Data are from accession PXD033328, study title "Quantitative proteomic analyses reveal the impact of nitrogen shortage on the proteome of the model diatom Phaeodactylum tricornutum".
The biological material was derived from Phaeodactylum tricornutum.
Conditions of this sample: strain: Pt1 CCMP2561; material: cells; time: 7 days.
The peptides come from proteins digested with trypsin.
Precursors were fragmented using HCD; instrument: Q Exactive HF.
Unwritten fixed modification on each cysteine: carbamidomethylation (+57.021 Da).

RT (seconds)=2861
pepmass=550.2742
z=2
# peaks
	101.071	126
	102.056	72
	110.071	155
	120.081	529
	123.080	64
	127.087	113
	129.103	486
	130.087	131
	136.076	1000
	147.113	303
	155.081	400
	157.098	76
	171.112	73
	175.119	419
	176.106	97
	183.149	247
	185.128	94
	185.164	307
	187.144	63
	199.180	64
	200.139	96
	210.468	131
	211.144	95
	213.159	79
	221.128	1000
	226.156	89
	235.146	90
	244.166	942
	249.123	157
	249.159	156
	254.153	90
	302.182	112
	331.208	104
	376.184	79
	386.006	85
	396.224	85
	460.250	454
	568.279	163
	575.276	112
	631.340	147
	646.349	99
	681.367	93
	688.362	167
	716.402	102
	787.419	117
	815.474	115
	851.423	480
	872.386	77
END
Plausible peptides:
1. TFYLDEGVR (99%)
Monoisotopic mass: 1098.5346 Da; Mass error: -0.7 ppm; Matched intensity: 49%; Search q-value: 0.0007; Protein: Plastid lipid-associated protein/fibrillin conserved domain-containing protein (PTTT1_LOCUS4788, A0A8J9RZ18); Location: 275-283
Fragment ions: 102.056: immonium E, 120.081: immonium F, 129.103: internal-GV-CO, 136.076: immonium Y, 157.098: internal-GV, 175.119: y1, 221.128: a2, 249.123: b2, 331.208: y3, 460.250: y4, 575.276: y5, 688.362: y6, 851.423: y7